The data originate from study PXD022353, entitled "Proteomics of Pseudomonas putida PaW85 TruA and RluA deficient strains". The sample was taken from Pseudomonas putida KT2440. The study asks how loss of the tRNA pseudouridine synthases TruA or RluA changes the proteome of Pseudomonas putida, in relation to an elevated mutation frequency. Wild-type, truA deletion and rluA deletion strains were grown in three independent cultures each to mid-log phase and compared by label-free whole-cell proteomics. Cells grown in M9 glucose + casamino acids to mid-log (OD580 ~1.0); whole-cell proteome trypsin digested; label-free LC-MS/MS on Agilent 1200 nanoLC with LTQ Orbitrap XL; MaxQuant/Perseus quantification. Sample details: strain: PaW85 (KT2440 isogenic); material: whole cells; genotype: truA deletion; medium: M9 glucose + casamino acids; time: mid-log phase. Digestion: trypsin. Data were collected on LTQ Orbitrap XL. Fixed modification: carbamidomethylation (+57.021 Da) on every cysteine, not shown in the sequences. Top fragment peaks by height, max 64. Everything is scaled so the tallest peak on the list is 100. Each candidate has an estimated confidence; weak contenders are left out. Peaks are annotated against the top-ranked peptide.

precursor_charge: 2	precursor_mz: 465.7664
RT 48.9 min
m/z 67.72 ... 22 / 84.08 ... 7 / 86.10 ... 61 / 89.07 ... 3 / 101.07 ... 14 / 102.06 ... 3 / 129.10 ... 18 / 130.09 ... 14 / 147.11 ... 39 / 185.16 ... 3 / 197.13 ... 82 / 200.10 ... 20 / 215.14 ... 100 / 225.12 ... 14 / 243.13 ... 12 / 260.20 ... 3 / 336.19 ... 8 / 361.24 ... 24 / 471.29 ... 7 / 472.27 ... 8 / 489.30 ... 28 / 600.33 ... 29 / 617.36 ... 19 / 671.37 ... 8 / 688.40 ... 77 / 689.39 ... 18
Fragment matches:
147.11 → y1
260.20 → y2
361.24 → y3
489.30 → y4
617.36 → y5
688.40 → y6
243.13 → b2
129.10 → y1-H2O
130.09 → y1-NH3
471.29 → y4-H2O
472.27 → y4-NH3
600.33 → y5-NH3
671.37 → y6-NH3
336.19 → y6-NH3 2+
225.12 → b2-H2O
102.06 → a1
215.14 → a2
200.10 → int AQ
84.08 → imm K-NH3
86.10 → imm L/I
101.07 → imm Q
Proposed sequence: ELAQQTLK
Estimated confidence: almost certain, 99%
Modifications: none; Chemical formula: C40H71N11O14; Precursor mass error: +0.1 ppm; Intensity explained: 80%; Cleavages seen: 6 of 7; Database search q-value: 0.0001; Protein match: ATP-dependent DEAD-box RNA helicase require for 50S ribosomal subunit biogenesis (srmB, Q88ED3); Neutral mass: 929.518 Da; Residues whose order the peaks leave open: E1-L2